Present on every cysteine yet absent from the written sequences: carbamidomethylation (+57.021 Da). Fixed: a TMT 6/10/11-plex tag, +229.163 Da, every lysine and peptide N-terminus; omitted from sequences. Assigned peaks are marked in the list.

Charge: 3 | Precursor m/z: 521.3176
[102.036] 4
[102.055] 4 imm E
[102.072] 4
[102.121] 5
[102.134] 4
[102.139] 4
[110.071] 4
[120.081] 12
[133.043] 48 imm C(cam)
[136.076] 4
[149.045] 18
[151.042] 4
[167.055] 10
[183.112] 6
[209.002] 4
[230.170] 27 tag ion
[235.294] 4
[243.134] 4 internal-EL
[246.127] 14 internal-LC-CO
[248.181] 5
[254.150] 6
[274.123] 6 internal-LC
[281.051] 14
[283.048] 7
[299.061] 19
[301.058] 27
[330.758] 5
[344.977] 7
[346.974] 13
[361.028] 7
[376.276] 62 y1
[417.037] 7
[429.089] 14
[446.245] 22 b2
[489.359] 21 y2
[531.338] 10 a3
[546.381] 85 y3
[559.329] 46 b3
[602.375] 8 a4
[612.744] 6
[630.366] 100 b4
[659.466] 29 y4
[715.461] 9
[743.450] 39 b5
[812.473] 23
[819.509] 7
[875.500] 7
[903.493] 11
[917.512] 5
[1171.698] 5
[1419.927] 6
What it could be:
1. SELALCLGLK, probability 99%
Modifications: only the fixed ones
Molecular formula: C64[13C]8H126N14[15N]2O19S
Precursor mass error: -0.3 ppm
Matched intensity: 64%
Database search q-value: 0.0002
From protein: Secretagogin (Scgn, Q6R556)
Position in protein: 264-273
Protein's organism: Rattus norvegicus
Precursor neutral mass: 1560.931 Da
Residues the ladder does not order: S1-E2

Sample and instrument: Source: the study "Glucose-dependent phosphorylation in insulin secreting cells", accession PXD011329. The biological source of the sample is Rattus norvegicus. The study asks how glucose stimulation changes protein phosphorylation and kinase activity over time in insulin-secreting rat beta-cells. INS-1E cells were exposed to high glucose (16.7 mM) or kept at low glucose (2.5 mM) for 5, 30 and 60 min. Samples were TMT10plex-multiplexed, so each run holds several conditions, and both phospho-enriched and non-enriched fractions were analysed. Sample details: strain: INS-1E; material: cell lysate; medium: Krebs-Ringer bicarbonate HEPES buffer; multiplexed conditions: high glucose 16.7 mM and low glucose 2.5 mM at 5, 30 and 60 min. The sample was digested using trypsin. The experiment used LTQ Orbitrap Elite as its mass spectrometer.